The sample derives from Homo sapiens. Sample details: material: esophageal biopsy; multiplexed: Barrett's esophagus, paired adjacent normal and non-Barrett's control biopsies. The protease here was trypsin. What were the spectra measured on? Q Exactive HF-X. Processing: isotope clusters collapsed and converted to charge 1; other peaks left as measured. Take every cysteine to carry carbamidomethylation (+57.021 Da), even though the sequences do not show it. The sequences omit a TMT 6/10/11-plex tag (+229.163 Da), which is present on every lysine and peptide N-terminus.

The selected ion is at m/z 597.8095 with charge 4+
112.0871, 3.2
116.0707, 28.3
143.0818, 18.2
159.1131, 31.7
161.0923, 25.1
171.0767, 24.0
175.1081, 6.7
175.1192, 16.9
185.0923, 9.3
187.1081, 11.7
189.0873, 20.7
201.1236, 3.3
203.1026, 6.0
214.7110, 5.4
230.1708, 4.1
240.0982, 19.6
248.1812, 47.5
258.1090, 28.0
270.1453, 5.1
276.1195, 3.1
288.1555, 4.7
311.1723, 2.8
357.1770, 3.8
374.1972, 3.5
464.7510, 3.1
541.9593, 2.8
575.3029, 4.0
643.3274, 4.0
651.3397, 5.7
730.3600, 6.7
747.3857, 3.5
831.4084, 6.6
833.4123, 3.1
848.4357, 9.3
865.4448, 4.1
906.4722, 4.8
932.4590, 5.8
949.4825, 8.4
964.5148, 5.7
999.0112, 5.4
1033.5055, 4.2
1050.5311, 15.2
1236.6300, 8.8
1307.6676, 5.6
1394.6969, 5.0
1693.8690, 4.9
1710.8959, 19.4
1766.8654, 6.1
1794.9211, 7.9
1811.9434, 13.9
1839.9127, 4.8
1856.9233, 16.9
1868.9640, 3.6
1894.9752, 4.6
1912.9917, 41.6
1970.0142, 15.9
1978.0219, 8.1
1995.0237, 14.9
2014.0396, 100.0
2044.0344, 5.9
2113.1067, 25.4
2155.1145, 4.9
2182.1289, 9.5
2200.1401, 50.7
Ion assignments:
y1	175.1192
y10	1050.5311
y8	848.4357
y12	1236.6300
y9	949.4825
y7-NH3	730.3600
y8-NH3	831.4084
y18-H2O	1766.8654
y9-NH3	932.4590
y13	1307.6676
y14	1394.6969
y10-NH3	1033.5055
tag ion	230.1708
y6-NH3	643.3274
y11²⁺	575.3029
y7	747.3857
y7²⁺	374.1972
imm. R-NH3	112.0871
y17-H2O²⁺	833.4123
Best match: STSVTTTSSASVTTTSNASGRR - strong, 90%
Modifications: only the fixed ones; Formula: C91[13C]4H167N30[15N]O40; Theoretical neutral mass: 2387.2091 Da; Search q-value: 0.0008; Protein: Keratin, type I cytoskeletal 13 (KRT13, P13646); Species: Homo sapiens; Measured neutral mass: 2387.209 Da; Order not fixed by the main ion series: S1-S8, S16-R21